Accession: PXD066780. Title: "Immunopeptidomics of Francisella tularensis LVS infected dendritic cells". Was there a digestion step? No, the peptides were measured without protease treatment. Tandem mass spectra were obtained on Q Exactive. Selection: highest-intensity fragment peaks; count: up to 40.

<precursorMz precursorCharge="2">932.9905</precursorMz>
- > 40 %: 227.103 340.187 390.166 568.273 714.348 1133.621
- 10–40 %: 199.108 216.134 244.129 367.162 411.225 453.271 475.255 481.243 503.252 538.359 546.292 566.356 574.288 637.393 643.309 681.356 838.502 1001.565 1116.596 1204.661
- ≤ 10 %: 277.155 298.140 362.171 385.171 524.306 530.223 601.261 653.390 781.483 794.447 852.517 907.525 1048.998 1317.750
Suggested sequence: GTPEYLAPEIILSKGYN (very strong)
Calculated mass: 1863.9618 Da
Precursor mass error: +2.5 ppm
Explained intensity: 66%
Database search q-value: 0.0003
Neutral mass: 1863.966 Da
Fragment annotation: y10 1133.62, internal PEY 390.17, y5 568.27, internal PEI 340.19, b7-H2O 714.35, y6 681.36, y4 481.24, internal PEYL 503.25, internal PEII 453.27, internal PEYLA 574.29, y11 1204.66, y10-NH3 1116.60, b6-H2O 643.31, internal LAPE 411.23, internal PEIIL 566.36, b4-H2O 367.16, y12 1317.75, y8 907.53, internal PEIILS 653.39, y7 794.45, b4 385.17, b5-H2O 530.22, internal APE 298.14